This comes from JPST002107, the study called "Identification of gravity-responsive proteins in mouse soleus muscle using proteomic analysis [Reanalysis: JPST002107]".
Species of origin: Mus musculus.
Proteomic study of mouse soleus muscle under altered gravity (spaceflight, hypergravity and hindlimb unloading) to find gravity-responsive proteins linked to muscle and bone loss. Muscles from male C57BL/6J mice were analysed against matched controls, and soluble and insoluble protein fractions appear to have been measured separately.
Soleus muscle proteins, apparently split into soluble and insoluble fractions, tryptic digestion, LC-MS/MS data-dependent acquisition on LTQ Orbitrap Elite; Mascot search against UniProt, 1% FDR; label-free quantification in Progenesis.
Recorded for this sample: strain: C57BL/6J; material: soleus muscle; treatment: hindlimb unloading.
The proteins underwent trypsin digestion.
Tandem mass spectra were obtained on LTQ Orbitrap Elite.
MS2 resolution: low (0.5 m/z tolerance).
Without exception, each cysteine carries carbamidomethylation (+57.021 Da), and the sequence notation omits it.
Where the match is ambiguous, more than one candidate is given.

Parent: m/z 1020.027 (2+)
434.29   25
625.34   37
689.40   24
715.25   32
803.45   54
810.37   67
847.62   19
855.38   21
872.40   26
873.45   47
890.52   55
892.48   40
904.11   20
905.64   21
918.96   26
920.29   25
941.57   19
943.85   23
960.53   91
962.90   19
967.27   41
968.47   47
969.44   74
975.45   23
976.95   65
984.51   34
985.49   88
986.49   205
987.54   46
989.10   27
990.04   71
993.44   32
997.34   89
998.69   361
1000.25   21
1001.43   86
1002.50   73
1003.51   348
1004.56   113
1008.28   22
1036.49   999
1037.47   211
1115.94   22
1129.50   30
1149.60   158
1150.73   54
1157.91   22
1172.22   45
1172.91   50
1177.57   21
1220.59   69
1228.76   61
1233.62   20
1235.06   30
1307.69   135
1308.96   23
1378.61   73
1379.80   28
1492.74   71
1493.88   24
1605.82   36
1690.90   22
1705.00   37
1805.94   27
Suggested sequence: (carb)-YKVLNASAIPEGQYIDSK [0.45]; or YK(carb)VLNASAIPEGQYIDSK [0.45]
These differ only in where the modification sits.
Source protein: Myosin-2 (Myh2, G3UW82); Position in protein: 729-746; Protein's organism: Mus musculus
Labelled peaks for the leading candidate: 1036.49 [y9+], 1003.51 [b9+], 1037.47 [y9+ isotope], 986.49 [b9-NH3+], 1149.60 [y10+], 1307.69 [y12+], 1004.56 [b9+ isotope], 985.49 [b9-H2O+], 1378.61 [y13+], 1492.74 [y14+], 1220.59 [y11+], 810.37 [y7+], 890.52 [b8+], 803.45 [y15++], 1150.73 [y10+ isotope], 873.45 [b8-NH3+], 987.54 [b9-NH3+ isotope], 1705.00 [y16+], 625.34 [y5+], 1605.82 [y15+], 715.25 [b6-NH3+], 1379.80 [y13+ isotope], 1805.94 [b16+], 872.40 [b8-H2O+], 434.29 [b3+], 1493.88 [y14+ isotope], 1690.90 [b15+]